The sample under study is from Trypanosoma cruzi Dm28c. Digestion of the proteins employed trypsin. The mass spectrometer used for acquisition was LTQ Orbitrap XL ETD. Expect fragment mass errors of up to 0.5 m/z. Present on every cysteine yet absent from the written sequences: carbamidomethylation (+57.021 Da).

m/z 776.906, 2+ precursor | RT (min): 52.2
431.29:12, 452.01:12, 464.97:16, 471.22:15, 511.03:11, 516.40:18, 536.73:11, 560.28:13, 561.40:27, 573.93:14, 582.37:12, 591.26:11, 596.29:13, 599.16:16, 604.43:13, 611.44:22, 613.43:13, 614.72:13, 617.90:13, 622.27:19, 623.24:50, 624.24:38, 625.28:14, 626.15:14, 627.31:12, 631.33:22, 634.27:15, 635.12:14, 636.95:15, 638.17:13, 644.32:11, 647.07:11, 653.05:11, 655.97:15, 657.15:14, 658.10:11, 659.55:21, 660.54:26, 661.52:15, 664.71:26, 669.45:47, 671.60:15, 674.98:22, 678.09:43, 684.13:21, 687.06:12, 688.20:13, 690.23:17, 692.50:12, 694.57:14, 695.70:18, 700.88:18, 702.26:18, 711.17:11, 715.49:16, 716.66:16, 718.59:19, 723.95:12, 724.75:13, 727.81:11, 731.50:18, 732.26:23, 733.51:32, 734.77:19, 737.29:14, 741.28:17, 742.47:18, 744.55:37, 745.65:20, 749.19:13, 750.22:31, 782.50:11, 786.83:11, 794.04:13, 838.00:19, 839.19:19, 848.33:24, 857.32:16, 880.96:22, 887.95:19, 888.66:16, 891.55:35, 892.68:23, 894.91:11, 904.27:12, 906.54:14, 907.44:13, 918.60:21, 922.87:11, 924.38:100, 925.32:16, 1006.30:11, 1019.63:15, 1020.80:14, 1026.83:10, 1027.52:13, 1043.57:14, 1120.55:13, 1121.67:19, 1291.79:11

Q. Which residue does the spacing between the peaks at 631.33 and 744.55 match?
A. The spacing of 113.22 matches leucine or isoleucine (L/I), whose residue mass is 113.08.

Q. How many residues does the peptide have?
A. A total of 14 residues.

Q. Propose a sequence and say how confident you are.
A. VVSFTQM(ox)IDNAIAK
P(correct): 99%

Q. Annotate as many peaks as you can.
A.
- y_5 or b_5-H2O, 516.40
- y_6, 631.33
- b_6-H2O, 644.32
- y_12^2, 678.09
- y_7, 744.55
- y_7 isotope, 745.65
- y_8, 891.55
- y_8 isotope, 892.68
- y_9, 1019.63
- y_10, 1120.55